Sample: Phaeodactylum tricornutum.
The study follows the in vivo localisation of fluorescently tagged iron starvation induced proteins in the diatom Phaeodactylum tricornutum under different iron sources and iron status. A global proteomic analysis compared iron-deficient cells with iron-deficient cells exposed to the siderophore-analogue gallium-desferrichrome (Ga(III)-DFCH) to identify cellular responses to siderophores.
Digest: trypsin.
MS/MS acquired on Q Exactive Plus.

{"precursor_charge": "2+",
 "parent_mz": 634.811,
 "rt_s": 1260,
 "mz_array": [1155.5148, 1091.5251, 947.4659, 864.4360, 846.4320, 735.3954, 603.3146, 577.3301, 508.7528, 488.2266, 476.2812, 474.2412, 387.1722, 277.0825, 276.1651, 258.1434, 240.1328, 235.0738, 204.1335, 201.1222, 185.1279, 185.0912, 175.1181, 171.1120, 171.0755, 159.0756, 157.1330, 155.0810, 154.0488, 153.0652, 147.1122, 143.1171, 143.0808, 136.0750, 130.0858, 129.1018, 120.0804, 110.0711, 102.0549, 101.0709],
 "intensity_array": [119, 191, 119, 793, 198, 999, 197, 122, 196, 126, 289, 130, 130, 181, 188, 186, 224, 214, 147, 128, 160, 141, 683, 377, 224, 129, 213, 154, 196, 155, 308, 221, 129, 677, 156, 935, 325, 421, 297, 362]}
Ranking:
#1 LGSM[Oxidation]ETGTSLTR	0.99
Modifications: oxidation on M4; Elemental formula: C50H89N15O21S; Share of listed intensity explained: 50%; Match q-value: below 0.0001; Protein: Tripeptidyl-peptidase 2 (PHATRDRAFT_26948, B7FXC9); Species: Phaeodactylum tricornutum; Neutral mass: 1267.607 Da; Order not fixed by the main ion series: T6-G7, S9-L10
Peak annotations: 102.05 = Imm-E | 143.12 = a2 | 159.08 = internal TG | 171.11 = b2 | 175.12 = y1 | 201.12 = internal SL | 235.07 = internal SM[Oxidation] | 240.13 = b3-H2O | 258.14 = b3 | 276.17 = y2 | 277.08 = internal M[Oxidation]E | 476.28 = y4 | 577.33 = y5 | 735.40 = y7 | 846.43 = y8-H2O | 864.44 = y8 | 1091.53 = y11-CH4SO | 1155.51 = y11